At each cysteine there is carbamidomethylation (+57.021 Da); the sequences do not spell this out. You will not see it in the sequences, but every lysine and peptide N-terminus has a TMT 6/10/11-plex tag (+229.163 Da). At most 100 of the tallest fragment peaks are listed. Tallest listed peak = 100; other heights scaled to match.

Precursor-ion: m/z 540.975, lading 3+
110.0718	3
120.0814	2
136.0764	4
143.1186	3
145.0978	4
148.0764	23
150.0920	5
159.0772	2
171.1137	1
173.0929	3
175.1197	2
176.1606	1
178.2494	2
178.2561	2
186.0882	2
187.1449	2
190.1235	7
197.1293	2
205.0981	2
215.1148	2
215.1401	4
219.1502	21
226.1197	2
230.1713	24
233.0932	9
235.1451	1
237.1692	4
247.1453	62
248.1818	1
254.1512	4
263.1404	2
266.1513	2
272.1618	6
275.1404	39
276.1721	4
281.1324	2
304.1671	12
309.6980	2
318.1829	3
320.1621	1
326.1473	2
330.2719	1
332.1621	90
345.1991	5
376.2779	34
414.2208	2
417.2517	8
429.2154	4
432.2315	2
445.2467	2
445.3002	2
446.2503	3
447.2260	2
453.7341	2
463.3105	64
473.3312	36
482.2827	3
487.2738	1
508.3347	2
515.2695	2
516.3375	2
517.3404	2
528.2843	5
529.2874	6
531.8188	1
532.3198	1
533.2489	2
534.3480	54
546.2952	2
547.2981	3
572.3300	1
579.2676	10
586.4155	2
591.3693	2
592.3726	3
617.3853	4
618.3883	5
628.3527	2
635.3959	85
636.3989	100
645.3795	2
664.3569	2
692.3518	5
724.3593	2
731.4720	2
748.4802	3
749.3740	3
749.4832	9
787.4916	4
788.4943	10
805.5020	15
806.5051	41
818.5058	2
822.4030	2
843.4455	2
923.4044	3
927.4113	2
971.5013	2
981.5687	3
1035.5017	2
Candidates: {"N(+0.98)SM(+15.99)IGTGQLPK": "likely"}
Measured neutral mass: 1619.903 Da
Fragment annotation: tag ion (230.1713), y2++ (237.1692), b1 (345.1991), y1 (376.2779), b2-H2O (414.2208), b2 (432.2315), y2 (473.3312), b3-CH4SO (515.2695), b3 (579.2676), y3 (586.4155), b4-CH4SO (628.3527), a4 (664.3569), b4 (692.3518), b5 (749.3740), b7-CH4SO (843.4455), b8-CH4SO (971.5013), b8 (1035.5017)

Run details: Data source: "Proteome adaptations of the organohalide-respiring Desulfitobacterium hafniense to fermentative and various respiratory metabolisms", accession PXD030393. Organism: Desulfitobacterium hafniense DCB-2. Conditions of this sample: strain: DCB-2; material: cells; extract: OFF-Gel peptide fraction; fraction: 04. Enzyme used for proteolysis: trypsin. Mass spectrometer Orbitrap Fusion Lumos, fragmentation HCD.